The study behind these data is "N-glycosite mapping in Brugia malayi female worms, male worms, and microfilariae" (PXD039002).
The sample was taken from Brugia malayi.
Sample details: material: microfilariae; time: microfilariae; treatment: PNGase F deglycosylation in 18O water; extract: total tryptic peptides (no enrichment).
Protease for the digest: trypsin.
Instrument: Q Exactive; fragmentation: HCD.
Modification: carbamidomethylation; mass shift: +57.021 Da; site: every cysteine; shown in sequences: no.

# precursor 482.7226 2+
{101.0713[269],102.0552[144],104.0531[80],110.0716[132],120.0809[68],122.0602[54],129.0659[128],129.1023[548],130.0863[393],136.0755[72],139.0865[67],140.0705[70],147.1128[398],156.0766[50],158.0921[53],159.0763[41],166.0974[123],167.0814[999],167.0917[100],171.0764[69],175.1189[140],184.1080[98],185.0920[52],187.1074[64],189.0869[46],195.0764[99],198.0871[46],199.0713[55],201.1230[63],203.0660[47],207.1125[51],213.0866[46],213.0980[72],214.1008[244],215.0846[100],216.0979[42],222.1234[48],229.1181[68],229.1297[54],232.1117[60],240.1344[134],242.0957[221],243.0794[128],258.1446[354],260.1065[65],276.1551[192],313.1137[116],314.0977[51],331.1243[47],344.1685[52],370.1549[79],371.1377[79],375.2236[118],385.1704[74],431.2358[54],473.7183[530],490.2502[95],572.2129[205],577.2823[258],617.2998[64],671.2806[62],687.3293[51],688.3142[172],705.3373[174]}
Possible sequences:
  QMQSDVEK (very strong)
PTMs: none | Elemental formula: C38H65N11O16S | Monoisotopic mass: 963.4331 Da | Error: -2.6 ppm | Cleavages seen: 6 of 7 | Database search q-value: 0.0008 | Neutral mass: 963.431 Da | Order taken from the database: Q1-M2
Assignments:
{101.0713[269] [a1],102.0552[144] [imm(E)],104.0531[80] [imm(M)],110.0716[132] [?],120.0809[68] [?],122.0602[54] [?],129.0659[128] [?],129.1023[548] [y1-H2O],130.0863[393] [y1-NH3],136.0755[72] [?],139.0865[67] [?],140.0705[70] [?],147.1128[398] [y1],156.0766[50] [?],158.0921[53] [?],159.0763[41] [?],166.0974[123] [?],167.0814[999] [?],167.0917[100] [?],171.0764[69] [?],175.1189[140] [?],184.1080[98] [?],185.0920[52] [?],187.1074[64] [?],189.0869[46] [?],195.0764[99] [?],198.0871[46] [internal-QS-H2O],199.0713[55] [?],201.1230[63] [internal-VE-CO],203.0660[47] [internal-SD],207.1125[51] [?],213.0866[46] [?],213.0980[72] [?],214.1008[244] [?],215.0846[100] [?],216.0979[42] [internal-QS],222.1234[48] [?],229.1181[68] [internal-VE],229.1297[54] [?],232.1117[60] [a2],240.1344[134] [?],242.0957[221] [b2-H2O],243.0794[128] [b2-NH3],258.1446[354] [y2-H2O],260.1065[65] [b2],276.1551[192] [y2],313.1137[116] [internal-QSD-H2O],314.0977[51] [?],331.1243[47] [internal-QSD],344.1685[52] [y6-H2O(2+)],370.1549[79] [b3-H2O],371.1377[79] [b3-NH3],375.2236[118] [y3],385.1704[74] [?],431.2358[54] [?],473.7183[530] [prec-H2O(2+)],490.2502[95] [y4],572.2129[205] [b5-H2O],577.2823[258] [y5],617.2998[64] [?],671.2806[62] [b6-H2O],687.3293[51] [y6-H2O],688.3142[172] [y6-NH3],705.3373[174] [y6]}